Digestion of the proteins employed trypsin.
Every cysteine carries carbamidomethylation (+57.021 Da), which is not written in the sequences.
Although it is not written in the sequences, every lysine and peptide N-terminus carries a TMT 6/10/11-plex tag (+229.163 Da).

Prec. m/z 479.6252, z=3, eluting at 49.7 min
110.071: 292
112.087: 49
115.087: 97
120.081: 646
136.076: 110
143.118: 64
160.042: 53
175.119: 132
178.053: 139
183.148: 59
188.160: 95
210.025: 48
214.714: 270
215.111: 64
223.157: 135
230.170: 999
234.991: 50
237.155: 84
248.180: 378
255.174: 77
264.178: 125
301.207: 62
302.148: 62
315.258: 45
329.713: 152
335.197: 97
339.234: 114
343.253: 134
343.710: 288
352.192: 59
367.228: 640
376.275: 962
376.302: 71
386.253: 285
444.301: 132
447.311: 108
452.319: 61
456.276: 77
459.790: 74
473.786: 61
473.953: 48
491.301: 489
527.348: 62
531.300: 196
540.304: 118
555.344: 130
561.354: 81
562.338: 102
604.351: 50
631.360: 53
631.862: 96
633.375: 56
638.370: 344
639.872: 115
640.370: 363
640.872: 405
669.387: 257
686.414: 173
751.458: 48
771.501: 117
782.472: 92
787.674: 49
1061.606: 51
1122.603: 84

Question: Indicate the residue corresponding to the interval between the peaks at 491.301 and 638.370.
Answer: The two peaks differ by 147.069; this matches phenylalanine (F), residue mass 147.068.

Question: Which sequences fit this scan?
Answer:
  RSVNIFDK - 0.99

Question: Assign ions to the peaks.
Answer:
  376.275 y1
  491.301 y2
  638.370 y3
  751.458 y4
  237.155 b2(2+)
  686.414 b4
  343.710 b4(2+)
  473.786 b6(2+)
  531.300 b7(2+)
  367.228 y4-18(2+)
  456.276 b2-17
  555.344 b3-17
  669.387 b4-17
  335.197 b4-17(2+)
  782.472 b5-17
  473.953 precursor-17(3+)
  112.087 imm. R-17
  120.081 imm. F
  230.170 whole tag

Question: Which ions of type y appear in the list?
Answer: y1, y2, y3 and y4.

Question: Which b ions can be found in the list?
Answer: b2, b4, b6 and b7.

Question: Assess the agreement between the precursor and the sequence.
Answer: Calculated m/z 479.6257 implies an error of -1.1 ppm.